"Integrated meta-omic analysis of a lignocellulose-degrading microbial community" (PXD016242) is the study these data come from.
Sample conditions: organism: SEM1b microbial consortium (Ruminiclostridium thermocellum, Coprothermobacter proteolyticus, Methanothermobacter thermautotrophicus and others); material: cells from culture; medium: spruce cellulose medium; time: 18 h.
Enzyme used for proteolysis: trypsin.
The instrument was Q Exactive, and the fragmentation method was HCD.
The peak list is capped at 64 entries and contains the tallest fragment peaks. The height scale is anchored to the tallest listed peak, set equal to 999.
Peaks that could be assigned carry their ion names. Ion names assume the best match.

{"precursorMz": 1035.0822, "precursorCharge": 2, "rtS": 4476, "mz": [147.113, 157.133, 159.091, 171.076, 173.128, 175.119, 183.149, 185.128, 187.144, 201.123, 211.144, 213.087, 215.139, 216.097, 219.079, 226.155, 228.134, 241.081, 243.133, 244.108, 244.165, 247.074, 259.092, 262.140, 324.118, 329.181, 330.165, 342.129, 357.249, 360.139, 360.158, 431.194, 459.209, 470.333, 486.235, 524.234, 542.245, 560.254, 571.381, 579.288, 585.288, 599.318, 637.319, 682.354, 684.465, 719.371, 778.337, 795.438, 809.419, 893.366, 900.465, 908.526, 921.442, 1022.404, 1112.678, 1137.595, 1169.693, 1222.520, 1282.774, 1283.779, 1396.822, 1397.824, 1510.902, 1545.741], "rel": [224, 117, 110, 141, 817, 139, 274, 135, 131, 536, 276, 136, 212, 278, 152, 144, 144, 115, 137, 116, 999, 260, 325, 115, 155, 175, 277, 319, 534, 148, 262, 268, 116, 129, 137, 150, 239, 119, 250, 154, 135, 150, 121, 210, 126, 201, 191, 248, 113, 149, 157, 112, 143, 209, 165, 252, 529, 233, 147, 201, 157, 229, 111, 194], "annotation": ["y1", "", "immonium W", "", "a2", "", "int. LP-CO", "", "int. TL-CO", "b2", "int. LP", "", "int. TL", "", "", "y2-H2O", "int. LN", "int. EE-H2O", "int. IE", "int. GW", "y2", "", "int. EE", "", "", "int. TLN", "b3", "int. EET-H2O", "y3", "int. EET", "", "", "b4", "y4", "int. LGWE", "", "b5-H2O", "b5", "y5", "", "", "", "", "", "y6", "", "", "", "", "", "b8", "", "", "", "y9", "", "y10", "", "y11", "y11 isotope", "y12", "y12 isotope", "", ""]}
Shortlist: {"SIEETLNLGWELLTILPK": "99%"}
Elemental formula: C96H157N21O29
Intensity explained: 62%
Protein: V-type ATP synthase beta chain (atpB, F4LR49)
Taxon: Tepidanaerobacter acetatoxydans
Precursor neutral mass: 2068.150 Da
Residues whose order the peaks leave open: S1-I2, W10-L12